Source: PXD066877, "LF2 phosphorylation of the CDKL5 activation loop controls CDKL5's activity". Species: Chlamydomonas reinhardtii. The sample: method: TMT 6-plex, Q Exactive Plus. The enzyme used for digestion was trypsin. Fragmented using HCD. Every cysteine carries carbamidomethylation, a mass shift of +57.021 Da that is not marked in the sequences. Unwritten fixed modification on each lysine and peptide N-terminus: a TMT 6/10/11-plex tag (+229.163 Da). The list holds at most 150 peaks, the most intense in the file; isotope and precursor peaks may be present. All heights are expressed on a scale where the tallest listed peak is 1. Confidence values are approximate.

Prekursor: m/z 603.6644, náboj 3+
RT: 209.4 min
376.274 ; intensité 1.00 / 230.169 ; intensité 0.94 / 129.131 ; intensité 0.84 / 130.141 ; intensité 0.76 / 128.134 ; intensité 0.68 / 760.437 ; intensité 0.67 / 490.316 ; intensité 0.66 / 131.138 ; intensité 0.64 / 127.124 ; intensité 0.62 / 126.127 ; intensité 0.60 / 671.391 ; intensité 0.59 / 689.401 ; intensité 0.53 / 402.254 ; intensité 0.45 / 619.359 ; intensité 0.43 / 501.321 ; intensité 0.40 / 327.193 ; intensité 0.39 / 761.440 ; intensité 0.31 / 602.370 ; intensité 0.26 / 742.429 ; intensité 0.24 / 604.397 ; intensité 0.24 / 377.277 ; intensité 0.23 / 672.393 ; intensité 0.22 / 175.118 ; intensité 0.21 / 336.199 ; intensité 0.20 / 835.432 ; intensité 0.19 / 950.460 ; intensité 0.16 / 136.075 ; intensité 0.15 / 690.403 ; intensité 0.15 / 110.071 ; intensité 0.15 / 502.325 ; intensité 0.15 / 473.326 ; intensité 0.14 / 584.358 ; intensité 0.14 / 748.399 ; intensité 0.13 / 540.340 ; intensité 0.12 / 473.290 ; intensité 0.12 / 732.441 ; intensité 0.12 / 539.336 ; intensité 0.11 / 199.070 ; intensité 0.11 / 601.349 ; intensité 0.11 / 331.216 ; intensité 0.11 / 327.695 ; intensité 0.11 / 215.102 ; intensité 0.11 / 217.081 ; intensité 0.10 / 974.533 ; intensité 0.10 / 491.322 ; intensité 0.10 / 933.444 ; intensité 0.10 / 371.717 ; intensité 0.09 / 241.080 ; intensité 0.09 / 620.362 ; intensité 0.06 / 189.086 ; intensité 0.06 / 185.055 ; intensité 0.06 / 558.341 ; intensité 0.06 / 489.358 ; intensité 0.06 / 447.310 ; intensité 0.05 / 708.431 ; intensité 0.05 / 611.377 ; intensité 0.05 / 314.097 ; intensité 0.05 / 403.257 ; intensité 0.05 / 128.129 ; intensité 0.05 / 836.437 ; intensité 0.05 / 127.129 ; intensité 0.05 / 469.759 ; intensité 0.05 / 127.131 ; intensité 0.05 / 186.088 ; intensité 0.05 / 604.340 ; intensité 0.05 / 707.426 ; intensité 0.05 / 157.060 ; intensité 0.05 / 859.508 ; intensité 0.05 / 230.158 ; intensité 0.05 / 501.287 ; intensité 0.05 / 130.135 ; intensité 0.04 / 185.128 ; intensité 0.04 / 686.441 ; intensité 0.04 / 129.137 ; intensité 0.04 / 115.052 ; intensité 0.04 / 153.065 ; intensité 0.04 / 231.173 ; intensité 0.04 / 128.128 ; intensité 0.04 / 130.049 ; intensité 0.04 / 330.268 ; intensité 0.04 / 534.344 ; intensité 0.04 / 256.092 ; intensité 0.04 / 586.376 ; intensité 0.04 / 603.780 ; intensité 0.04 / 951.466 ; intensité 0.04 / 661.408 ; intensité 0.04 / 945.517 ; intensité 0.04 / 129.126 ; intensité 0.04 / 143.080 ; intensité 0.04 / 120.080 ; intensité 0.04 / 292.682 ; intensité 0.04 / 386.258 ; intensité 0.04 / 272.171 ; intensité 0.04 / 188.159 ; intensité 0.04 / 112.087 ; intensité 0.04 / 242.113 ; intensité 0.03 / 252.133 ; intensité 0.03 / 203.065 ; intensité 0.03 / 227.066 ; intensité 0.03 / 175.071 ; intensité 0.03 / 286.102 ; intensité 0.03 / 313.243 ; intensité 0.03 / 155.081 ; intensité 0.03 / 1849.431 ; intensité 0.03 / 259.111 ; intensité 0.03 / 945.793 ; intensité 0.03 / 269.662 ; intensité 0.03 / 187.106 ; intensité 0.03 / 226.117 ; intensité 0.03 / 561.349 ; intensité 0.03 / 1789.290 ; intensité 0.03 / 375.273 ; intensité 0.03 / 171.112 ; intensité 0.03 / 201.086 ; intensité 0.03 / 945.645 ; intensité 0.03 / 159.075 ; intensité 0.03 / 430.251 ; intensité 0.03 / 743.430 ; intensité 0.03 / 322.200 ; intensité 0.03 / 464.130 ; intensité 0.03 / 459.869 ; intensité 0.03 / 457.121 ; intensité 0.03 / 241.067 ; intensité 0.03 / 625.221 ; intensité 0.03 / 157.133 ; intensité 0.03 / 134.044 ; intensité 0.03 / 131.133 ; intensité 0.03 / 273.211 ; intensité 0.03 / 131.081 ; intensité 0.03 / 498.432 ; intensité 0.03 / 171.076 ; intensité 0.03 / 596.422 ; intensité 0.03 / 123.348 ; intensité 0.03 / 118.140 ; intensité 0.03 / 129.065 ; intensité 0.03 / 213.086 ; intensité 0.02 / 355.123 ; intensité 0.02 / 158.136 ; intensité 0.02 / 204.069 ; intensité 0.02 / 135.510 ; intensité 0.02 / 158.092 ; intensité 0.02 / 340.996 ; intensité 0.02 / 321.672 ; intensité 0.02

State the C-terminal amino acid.
K, lysine.

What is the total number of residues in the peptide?
Number of residues: 13.

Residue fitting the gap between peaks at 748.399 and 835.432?
gap=87.033; residue=serine (S); residue mass=87.032

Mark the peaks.
reporter ion	126.127
reporter ion	127.124
reporter ion	127.129
reporter ion	127.131
reporter ion	128.128
reporter ion	128.129
reporter ion	128.134
reporter ion	129.126
reporter ion	129.131
reporter ion	129.137
reporter ion	130.135
reporter ion	130.141
int SA-28	131.081
reporter ion	131.133
reporter ion	131.138
int SA	159.075
int TS-18	171.076
int AV	171.112
int DS-28	175.071
int DS-18	185.055
int VD-28	187.106
int TS	189.086
int SE-18	199.070
int DS	203.065
int VD	215.102
int SE	217.081
intact tag	230.169
intact tag isotope	231.173
b1	331.216
y1	376.274
y1 isotope	377.277
b2	402.254
b2 isotope	403.257
y2-17	473.290
a3	473.326
y2	490.316
y2 isotope	491.322
b3	501.321
b3 isotope	502.325
b4-18	584.358
y3-18	601.349
y3	619.359
y3 isotope	620.362
a5	661.408
b5-18	671.391
b5-18 isotope	672.393
b5	689.401
b5 isotope	690.403
a6	732.441
b6-18	742.429
b6-18 isotope	743.430
y4	748.399
b6	760.437
b6 isotope	761.440
y5	835.432
y5 isotope	836.437
b7	859.508
y6	950.460
y6 isotope	951.466
b8	974.533

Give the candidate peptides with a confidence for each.
#1 TAVTSAVDSEENK - 90%